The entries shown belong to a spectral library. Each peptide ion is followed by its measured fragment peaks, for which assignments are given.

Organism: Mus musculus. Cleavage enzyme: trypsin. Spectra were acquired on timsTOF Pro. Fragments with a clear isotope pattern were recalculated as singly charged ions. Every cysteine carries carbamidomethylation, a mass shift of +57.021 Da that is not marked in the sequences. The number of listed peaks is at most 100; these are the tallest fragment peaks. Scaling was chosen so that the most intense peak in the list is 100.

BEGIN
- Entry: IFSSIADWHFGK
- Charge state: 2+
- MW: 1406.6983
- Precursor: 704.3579
M/Z	height	Annotation
488.257	100.0	y4
609.267	78.2
860.405	71.5	y7
944.419	59.1
1147.541	51.2	y10
509.247	49.0
525.752	48.0
349.092	39.4
718.879	38.8
674.339	38.2	y5
292.166	33.3
508.232	32.0
781.368	31.4
923.092	31.0
439.168	30.1
535.306	29.8
470.251	28.5	y4-18
348.138	27.9
1061.529	27.8
497.231	27.6
770.493	27.6
543.366	27.5
855.434	26.9
1149.551	26.8
737.322	26.6
1019.446	26.6
505.719	25.6
474.221	24.7
709.444	23.1
799.341	22.7
593.327	22.7
771.337	21.1
1061.501	21.1
1131.601	20.8
755.397	20.5
856.449	20.5
658.275	20.2
457.213	19.5
377.123	18.9
790.351	18.9
1080.556	18.6
859.398	16.7
375.164	16.7
1044.024	14.7
770.374	14.4
898.466	14.1
1294.617	13.8	y11
444.196	12.8
1042.500	12.8	y9-18
779.334	11.5
961.543	11.5
1031.558	11.2
789.377	11.2	y6
1089.625	9.6
398.513	8.6
1217.751	8.3
538.230	8.0
829.403	7.7
848.442	7.0
707.215	6.7
1181.353	6.7
903.309	6.4
1296.618	6.1
965.765	5.8
1149.494	5.2
END
Chance of being right: 0.99